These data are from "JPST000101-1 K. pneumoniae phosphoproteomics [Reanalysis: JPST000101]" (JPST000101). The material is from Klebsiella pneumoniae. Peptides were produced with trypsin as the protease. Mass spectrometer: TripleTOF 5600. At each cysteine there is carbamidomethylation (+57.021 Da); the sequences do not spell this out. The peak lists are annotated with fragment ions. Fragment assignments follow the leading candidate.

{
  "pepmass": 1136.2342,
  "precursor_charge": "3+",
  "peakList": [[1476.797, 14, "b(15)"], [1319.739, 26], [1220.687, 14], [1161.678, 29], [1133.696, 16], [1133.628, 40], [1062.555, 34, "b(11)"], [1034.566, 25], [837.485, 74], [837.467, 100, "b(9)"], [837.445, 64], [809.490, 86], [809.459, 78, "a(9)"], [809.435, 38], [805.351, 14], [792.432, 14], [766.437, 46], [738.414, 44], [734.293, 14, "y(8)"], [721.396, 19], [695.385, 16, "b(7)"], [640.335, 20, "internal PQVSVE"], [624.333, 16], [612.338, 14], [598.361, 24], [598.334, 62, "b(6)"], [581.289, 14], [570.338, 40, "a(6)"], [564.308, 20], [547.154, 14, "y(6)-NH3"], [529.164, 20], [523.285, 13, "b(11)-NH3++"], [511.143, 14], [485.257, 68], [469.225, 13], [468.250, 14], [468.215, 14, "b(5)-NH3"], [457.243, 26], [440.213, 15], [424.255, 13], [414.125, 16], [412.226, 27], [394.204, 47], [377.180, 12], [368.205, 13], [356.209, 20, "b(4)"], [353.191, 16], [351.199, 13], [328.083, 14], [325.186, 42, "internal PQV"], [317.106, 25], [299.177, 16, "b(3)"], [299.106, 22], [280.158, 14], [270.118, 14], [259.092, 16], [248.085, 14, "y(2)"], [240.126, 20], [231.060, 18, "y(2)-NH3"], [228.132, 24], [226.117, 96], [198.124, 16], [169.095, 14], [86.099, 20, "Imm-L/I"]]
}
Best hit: RAAGELPAAPQVSVEEASANLAELLNAGLGGSDND
How sure: 0.90
Chemical formula: C142H232N42O55 | Theoretical neutral mass: 3405.6648 Da | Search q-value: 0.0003 | From protein: DNA-directed RNA polymerase subunit beta' (rpoC, A6TGP1) | Residues: 1373-1407 | Protein's organism: Klebsiella pneumoniae | Observed mass: 3405.681 Da | Order not shown by the fragments: R1-A3, E5-L6, P10-Q11, V12-E15, E16-A27, G28-D33, N34-D35